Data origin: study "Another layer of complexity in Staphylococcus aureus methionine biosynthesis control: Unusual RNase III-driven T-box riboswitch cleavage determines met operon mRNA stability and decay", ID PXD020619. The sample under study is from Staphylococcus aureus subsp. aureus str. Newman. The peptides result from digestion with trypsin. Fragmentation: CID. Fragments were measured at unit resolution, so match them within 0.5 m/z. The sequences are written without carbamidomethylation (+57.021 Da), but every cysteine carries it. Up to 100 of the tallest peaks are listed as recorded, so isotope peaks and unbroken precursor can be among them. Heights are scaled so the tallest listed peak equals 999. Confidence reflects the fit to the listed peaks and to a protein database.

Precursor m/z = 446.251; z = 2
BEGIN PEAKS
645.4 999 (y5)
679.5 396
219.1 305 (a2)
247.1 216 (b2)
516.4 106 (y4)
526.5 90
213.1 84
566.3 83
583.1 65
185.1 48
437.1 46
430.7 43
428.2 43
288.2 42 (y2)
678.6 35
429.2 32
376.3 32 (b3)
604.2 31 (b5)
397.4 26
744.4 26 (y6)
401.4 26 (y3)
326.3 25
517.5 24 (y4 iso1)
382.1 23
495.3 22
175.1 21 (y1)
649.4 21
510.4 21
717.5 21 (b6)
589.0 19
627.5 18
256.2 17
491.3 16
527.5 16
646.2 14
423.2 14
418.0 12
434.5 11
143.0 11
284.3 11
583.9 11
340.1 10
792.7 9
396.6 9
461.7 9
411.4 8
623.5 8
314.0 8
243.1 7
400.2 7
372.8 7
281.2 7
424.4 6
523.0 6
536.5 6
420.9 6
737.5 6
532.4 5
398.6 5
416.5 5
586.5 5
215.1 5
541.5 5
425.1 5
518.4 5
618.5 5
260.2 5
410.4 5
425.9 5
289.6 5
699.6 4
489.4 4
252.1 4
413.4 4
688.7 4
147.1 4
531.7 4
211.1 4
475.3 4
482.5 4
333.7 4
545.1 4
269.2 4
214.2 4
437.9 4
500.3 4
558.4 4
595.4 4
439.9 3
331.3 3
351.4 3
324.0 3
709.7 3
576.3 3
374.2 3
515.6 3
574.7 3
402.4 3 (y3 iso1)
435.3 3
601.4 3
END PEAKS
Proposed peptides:
- FVEDLIR (very strong)
PTMs: none
Molecular formula: C41H66N10O12
Calculated mass: 890.4862 Da
Backbone bonds with an ion: 6 of 6
Protein match: GTP cyclohydrolase FolE2 (folE2, A6QEL9)
Protein's organism: Staphylococcus aureus